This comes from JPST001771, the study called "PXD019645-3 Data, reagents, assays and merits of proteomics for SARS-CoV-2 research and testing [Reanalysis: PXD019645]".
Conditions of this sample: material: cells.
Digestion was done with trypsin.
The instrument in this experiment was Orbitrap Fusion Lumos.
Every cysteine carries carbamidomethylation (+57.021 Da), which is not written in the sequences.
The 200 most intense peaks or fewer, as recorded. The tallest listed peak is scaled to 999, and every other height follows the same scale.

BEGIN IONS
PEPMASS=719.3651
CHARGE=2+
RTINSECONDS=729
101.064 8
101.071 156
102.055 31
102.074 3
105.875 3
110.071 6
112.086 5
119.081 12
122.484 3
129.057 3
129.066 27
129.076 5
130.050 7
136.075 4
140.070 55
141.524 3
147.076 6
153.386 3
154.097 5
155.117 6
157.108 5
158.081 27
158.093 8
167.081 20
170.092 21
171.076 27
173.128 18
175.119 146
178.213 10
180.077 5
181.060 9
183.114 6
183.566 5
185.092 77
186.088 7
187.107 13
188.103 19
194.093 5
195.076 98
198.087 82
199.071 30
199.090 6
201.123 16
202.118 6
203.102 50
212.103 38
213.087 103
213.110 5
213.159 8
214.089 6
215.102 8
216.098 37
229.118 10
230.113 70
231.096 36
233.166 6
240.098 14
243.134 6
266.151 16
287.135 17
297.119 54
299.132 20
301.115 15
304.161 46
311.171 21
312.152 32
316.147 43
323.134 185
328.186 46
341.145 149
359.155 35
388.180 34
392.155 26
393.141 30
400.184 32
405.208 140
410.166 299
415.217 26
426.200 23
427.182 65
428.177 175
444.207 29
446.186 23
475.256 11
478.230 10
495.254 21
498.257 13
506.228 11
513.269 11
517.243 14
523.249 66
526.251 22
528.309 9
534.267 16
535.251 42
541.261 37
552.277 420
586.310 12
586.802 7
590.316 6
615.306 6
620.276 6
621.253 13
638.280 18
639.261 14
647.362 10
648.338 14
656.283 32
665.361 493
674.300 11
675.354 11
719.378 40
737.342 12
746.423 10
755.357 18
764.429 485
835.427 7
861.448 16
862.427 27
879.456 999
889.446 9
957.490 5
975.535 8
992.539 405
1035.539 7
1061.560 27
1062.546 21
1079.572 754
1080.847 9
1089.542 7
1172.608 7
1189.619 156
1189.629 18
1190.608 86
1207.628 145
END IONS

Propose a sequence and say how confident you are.
ETQSLDVIFTER
P(correct): 99%

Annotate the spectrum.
[(101.07, "imm(Q)"), (102.06, "a1"), (102.07, "imm(Q) 13C"), (112.09, "imm(R-NH3)"), (157.11, "y1-H2O"), (158.09, "y1-NH3"), (173.13, "SL-CO internal"), (175.12, "y1"), (183.11, "SL-H2O internal"), (187.11, "DV-CO internal"), (188.10, "QS-CO internal"), (198.09, "QS-H2O internal"), (199.09, "QS-H2O internal 13C"), (201.12, "SL internal"), (202.12, "TQ-CO internal"), (203.10, "a2"), (212.10, "TQ-H2O internal"), (213.09, "b2-H2O"), (213.16, "VI internal"), (214.09, "b2-H2O 13C"), (215.10, "DV internal"), (216.10, "QS internal"), (229.12, "LD internal"), (230.11, "TQ internal"), (231.10, "b2"), (287.14, "y2-NH3"), (304.16, "y2"), (316.15, "SLD internal"), (328.19, "LDV internal"), (341.15, "b3-H2O"), (359.16, "b3"), (388.18, "y3-NH3"), (405.21, "y3"), (415.22, "SLDV internal"), (428.18, "b4-H2O"), (444.21, "QSLD internal"), (446.19, "b4"), (475.26, "DVIF internal"), (534.27, "y4-H2O"), (535.25, "y4-NH3"), (541.26, "b5-H2O"), (552.28, "y4"), (648.34, "y5-NH3"), (656.28, "b6-H2O"), (665.36, "y5"), (674.30, "b6"), (746.42, "y6-H2O"), (755.36, "b7-H2O"), (764.43, "y6"), (861.45, "y7-H2O"), (862.43, "y7-NH3"), (879.46, "y7"), (992.54, "y8"), (1061.56, "y9-H2O"), (1062.55, "y9-NH3"), (1079.57, "y9"), (1189.62, "y10-H2O"), (1190.61, "y10-NH3"), (1207.63, "y10")]

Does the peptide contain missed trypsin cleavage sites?
No.

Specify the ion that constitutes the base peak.
At m/z 879.456 the ion is y7, which denotes the last 7 residues (DVIFTER), charge 1+.

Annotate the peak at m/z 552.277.
The peak at m/z 552.277 comes from y4, that is, the last 4 residues (FTER), charge 1+.